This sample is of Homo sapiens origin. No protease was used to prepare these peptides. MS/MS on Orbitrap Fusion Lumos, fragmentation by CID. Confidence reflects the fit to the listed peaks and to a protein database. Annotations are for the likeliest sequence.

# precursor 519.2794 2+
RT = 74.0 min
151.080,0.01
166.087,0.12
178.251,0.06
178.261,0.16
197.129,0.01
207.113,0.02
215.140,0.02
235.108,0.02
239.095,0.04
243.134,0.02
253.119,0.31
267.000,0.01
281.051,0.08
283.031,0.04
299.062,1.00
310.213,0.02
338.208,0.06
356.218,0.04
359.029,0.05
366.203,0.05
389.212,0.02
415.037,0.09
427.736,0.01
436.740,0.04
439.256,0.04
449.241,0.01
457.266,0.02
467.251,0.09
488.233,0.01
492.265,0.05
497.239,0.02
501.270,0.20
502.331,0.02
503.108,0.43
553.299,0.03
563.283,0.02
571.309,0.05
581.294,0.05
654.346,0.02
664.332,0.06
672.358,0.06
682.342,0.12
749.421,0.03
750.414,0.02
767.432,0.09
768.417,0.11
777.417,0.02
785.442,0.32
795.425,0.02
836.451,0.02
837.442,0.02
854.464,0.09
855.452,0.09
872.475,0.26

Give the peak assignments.
ion	m/z
b7	785.442
y2	253.119
b8	872.475
y1	166.087
y6	682.342
b7-NH3	768.417
b8-H2O	854.464
b8-NH3	855.452
y4	467.251
b7-H2O	767.432
b6	672.358
b3-H2O	338.208
y6-H2O	664.332
b5	571.309
y5	581.294
y3	366.203
b4-H2O	439.256
b3	356.218
b5-H2O	553.299
y2-H2O	235.108
b4	457.266
y5-H2O	563.283
y7	795.425
b6-H2O	654.346
b2	243.134
y7-H2O	777.417
a2	215.140
y4-H2O	449.241

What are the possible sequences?
EIITNTLSF, confident, 99%

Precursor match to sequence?
The deviation from the calculated m/z of 519.2793 is +0.2 ppm.

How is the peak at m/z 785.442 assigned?
The identity of the m/z 785.442 peak is b7: the first 7 residues (EIITNTL), charge 1+.

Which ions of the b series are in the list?
b2, b3, b4, b5, b6, b7 and b8.

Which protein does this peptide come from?
Thromboxane-A synthase (TBXAS1, P24557), residues 344 to 352.